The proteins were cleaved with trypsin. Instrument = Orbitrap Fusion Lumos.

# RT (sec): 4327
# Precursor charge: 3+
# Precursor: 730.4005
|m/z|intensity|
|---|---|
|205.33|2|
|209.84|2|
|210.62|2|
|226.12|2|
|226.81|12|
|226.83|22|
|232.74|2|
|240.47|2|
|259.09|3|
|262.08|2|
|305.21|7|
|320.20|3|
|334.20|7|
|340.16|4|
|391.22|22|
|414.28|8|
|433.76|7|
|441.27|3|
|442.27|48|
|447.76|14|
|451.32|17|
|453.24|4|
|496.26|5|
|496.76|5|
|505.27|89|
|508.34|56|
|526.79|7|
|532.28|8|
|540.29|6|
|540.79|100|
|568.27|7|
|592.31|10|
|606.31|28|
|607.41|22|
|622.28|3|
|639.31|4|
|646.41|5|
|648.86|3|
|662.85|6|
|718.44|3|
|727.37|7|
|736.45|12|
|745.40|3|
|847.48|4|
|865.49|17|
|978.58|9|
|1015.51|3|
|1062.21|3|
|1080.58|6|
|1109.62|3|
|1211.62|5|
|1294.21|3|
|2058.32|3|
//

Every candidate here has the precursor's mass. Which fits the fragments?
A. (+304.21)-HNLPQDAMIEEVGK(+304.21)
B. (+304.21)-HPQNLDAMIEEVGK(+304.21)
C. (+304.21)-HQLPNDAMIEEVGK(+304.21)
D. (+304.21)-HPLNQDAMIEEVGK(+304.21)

Answer: B

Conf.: 0.99
Peak assignments:
  226.12 internal PQ
  259.09 internal EE
  305.21 whole tag
  334.20 b3 2+
  340.16 internal PQN
  391.22 b4 2+
  414.28 a1
  442.27 b1
  447.76 b5 2+
  451.32 y1
  453.24 internal PQNL
  496.26 b6-H2O 2+
  496.76 b6-NH3 2+
  505.27 b6 2+
  508.34 y2
  532.28 b7-NH3 2+
  540.79 b7 2+
  568.27 internal PQNLD
  606.31 b8 2+
  607.41 y3
  639.31 internal PQNLDA
  662.85 b9 2+
  718.44 y4-H2O
  727.37 b10 2+
  736.45 y4
  847.48 y5-H2O
  865.49 y5
  978.58 y6
  1080.58 b7
  1109.62 y7
  1211.62 b8